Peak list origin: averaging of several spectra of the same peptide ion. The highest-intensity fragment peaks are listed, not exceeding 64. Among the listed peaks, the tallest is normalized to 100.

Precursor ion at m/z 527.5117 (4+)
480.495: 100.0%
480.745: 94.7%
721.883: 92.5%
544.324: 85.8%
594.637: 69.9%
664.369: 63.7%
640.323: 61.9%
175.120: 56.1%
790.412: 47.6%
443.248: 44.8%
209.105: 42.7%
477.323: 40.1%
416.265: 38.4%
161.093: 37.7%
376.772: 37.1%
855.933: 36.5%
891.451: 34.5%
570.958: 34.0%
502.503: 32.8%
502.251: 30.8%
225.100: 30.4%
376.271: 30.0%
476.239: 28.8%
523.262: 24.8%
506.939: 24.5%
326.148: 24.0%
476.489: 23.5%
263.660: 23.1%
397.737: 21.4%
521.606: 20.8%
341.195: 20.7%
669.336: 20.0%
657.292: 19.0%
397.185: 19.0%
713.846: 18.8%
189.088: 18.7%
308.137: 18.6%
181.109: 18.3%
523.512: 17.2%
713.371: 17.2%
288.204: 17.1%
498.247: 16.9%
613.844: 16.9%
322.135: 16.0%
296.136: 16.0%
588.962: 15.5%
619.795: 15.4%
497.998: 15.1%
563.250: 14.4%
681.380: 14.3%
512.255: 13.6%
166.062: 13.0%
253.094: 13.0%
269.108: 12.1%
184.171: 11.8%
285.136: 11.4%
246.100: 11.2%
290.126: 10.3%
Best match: TSHAMHDTFRELHQQIR (prob. 0.99)
Mods: none | Share of listed intensity explained: 77% | Bonds covered: 14 of 16 | Protein's organism: Escherichia coli
Annotation:
480.495: 100.0% = y15 4+
480.745: 94.7% = y15 4+ 13C
721.883: 92.5% = y11 2+
544.324: 85.8% = y4
594.637: 69.9% = y14 3+
664.369: 63.7% = y10 2+
640.323: 61.9% = y15 3+
175.120: 56.1% = y1
790.412: 47.6% = y12 2+
443.248: 44.8% = y10 3+
209.105: 42.7% = internal HA
477.323: 40.1% = unknown
416.265: 38.4% = y3
161.093: 37.7% = a2
376.772: 37.1% = unknown
855.933: 36.5% = y13 2+
891.451: 34.5% = y14 2+
570.958: 34.0% = y13 3+
502.503: 32.8% = y16 4+ 13C
502.251: 30.8% = y16 4+
225.100: 30.4% = internal SH
376.271: 30.0% = unknown
476.239: 28.8% = unknown
523.262: 24.8% = precursor-NH3 4+
506.939: 24.5% = unknown
326.148: 24.0% = b3
476.489: 23.5% = unknown
263.660: 23.1% = unknown
397.737: 21.4% = y6 2+
521.606: 20.8% = unknown
341.195: 20.7% = y5 2+
669.336: 20.0% = y16 3+
657.292: 19.0% = b11 2+
397.185: 19.0% = b4
713.846: 18.8% = unknown
189.088: 18.7% = b2
308.137: 18.6% = b3-H2O
181.109: 18.3% = internal HA-CO
523.512: 17.2% = precursor-NH3 4+ 13C
713.371: 17.2% = y11-NH3 2+
288.204: 17.1% = y2
498.247: 16.9% = unknown
613.844: 16.9% = y9 2+
322.135: 16.0% = unknown
296.136: 16.0% = internal SHA
588.962: 15.5% = unknown
619.795: 15.4% = unknown
497.998: 15.1% = unknown
563.250: 14.4% = unknown
681.380: 14.3% = y5
512.255: 13.6% = unknown
166.062: 13.0% = unknown
253.094: 13.0% = internal HD
269.108: 12.1% = internal MH
184.171: 11.8% = unknown
285.136: 11.4% = unknown
246.100: 11.2% = unknown
290.126: 10.3% = unknown

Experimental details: Sample organism: Escherichia coli. Fragmented by HCD.